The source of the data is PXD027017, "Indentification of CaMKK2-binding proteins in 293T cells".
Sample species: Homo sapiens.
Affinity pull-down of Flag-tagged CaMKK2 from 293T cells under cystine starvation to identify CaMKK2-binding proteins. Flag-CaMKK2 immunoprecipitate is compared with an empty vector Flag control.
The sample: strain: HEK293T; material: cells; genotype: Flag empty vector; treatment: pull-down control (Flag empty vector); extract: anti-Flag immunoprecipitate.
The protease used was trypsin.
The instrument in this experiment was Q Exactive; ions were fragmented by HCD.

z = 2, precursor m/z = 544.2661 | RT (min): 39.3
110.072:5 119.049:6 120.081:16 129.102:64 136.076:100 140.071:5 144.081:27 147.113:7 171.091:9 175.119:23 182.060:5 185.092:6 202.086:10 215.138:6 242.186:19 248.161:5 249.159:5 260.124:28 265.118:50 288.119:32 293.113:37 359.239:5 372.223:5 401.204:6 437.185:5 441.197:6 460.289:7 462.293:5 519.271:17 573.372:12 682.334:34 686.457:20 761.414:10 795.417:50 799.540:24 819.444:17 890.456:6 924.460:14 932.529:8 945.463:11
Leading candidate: YELYC(+57.02)LAR
Confidence in the match: almost certain
Runners-up: none
Molecular formula: C49H74N12O14S
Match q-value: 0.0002
Protein: Protein KTI12 homolog (KTI12, Q96EK9)
Position in protein: 89-96
Order taken from the database: L6-A7
Assigned peaks: y1 at 175.119, y3 at 359.239, y4 at 519.271, y5 at 682.334, y6 at 795.417, y7 at 924.460, b2 at 293.113, a2 at 265.118, internal-LYC(+57.02) at 437.185, Y immonium at 136.076